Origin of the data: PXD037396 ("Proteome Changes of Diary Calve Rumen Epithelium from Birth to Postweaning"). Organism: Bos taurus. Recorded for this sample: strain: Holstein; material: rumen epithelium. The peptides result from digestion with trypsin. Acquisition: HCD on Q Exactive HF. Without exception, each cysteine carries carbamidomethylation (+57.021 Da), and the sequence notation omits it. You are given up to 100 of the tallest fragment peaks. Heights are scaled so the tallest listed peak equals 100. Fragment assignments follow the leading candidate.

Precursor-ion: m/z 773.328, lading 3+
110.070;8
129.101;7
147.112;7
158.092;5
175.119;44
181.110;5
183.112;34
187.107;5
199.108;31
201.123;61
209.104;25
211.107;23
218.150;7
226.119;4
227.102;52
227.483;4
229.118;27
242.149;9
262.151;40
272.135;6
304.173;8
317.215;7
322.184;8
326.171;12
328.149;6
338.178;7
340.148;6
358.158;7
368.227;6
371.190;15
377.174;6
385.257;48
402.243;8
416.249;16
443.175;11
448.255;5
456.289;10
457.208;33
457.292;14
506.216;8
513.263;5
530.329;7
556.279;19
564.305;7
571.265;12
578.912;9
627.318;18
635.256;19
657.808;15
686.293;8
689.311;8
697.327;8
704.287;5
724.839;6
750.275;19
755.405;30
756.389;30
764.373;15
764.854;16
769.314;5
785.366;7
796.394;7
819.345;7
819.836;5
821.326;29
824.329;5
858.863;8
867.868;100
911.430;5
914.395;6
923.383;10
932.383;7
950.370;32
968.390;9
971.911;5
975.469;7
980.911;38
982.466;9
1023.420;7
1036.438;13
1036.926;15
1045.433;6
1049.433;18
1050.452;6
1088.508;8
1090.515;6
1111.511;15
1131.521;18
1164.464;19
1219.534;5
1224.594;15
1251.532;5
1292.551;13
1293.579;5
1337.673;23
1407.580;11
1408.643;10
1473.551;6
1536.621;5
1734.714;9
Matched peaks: 175.119 y1, 262.151 y2, 377.174 y3, 506.216 y4, 635.256 y5, 750.275 y6, 821.326 y7, 950.370 y8, 1049.433 y9, 1164.464 y10, 1292.551 y11, 1407.580 y12, 704.287 y12++, 1536.621 y13, 819.345 y14++, 1734.714 y15, 867.868 y15++, 932.383 y16++, 980.911 y17++, 1045.433 y18++, 229.118 b2, 358.158 b3, 158.092 y1-NH3, 858.863 y15-H2O++, 923.383 y16-H2O++, 971.911 y17-H2O++, 1036.438 y18-H2O++, 1036.926 y18-NH3++, 211.107 b2-H2O, 340.148 b3-H2O, 1251.532 b11-H2O, 201.123 a2, 199.108 internal PT, 227.102 internal EP, 326.171 internal VEP, 328.149 internal EPT, 443.175 internal PTED, 571.265 internal PTEDK, 686.293 internal PTEDKD
Putative peptide: EVEPEPTEDKDVEADEEDSR
Confidence: 99%
Alternatives: nothing close
Mods: none
Calculated monoisotopic mass: 2316.9717 Da
Intensity explained: 52%
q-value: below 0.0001
Neutral mass: 2316.962 Da